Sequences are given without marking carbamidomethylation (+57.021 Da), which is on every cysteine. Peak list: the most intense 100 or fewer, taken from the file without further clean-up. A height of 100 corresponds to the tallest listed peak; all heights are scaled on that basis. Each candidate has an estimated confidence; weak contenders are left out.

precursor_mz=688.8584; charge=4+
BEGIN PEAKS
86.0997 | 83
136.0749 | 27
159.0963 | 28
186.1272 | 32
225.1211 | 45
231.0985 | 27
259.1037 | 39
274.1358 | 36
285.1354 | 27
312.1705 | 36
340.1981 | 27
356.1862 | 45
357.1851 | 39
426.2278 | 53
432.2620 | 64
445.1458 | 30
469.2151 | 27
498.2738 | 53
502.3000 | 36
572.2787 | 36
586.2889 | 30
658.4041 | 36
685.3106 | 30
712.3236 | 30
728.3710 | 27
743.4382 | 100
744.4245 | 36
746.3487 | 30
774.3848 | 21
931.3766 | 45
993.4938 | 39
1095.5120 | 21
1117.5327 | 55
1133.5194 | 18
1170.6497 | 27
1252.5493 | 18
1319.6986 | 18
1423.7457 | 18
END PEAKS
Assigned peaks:
  136.0749 Y immonium
  225.1211 b2-NH3
  259.1037 int. SGN
  356.1862 b3
  432.2620 y3
  498.2738 int. PTLW
  743.4382 y6
  746.3487 b6
  1117.5327 b10
  1423.7457 y12
Likeliest peptide: QINQFDLSGNVITSSEYLPTLWVK (prob. 90%)
PTMs: none
Chemical formula: C126H194N30O39
Share of listed intensity explained: 34%
Backbone bonds with an ion: 6 of 23
Observed mass: 2751.404 Da
Order taken from the database: Q1-N3, Q4-D6, L7-N10, V11-I12, T13-L18, P19-L21, W22-K24

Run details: The origin of the sample is Homo sapiens. Tryptic digest of 4 µg cell lysate injected directly onto a 2 m, 100 µm i.d. monolithic silica C18 capillary column; 8 h gradient at 500 nL/min; TripleTOF 5600; triplicate measurements. Protease: trypsin. Spectra from TripleTOF 5600.